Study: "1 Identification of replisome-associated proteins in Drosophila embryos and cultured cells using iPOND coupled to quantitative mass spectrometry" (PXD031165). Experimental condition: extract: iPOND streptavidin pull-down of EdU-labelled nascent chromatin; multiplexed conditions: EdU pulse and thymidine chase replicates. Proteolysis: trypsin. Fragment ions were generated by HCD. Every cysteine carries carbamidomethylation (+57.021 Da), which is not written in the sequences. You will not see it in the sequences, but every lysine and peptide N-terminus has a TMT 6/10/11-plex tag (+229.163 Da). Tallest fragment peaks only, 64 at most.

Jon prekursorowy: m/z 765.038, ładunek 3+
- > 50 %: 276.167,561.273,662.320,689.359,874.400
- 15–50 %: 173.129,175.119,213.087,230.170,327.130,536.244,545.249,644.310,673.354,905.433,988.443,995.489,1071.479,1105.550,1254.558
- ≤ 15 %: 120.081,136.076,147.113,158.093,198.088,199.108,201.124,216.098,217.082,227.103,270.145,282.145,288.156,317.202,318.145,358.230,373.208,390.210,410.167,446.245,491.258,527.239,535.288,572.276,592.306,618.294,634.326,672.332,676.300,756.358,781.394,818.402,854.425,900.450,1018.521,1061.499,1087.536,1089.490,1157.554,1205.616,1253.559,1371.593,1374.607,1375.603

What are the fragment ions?
158.093 [y1-NH3], 173.129 [internal TV-CO], 175.119 [y1], 198.088 [internal NT-H2O], 199.108 [internal TP], 201.124 [internal TV], 213.087 [internal PD], 216.098 [internal NT], 217.082 [internal DT], 227.103 [internal EP], 230.170 [tag ion], 270.145 [internal TVS-H2O], 288.156 [internal TVS], 317.202 [b1], 327.130 [internal PDN], 390.210 [y3], 446.245 [b2], 491.258 [y4], 561.273 [b3], 592.306 [y5], 634.326 [a4], 644.310 [b4-H2O], 662.320 [b4], 672.332 [y6-NH3], 689.359 [y6], 818.402 [y7], 874.400 [b6], 905.433 [y8], 988.443 [b7], 1018.521 [y9], 1061.499 [a8], 1071.479 [b8-H2O], 1087.536 [y10-H2O], 1089.490 [b8], 1105.550 [y10]

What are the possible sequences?
SEDTPDNTVSLSEPTTSQR - 0.99

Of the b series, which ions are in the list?
b1, b2, b3, b4, b6, b7 and b8.

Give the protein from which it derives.
Titin (clone 1.14, B7Z0I8), residues 3198 to 3216; it is shared, with other genes numbering 1.

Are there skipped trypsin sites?
Missed cleavages: none.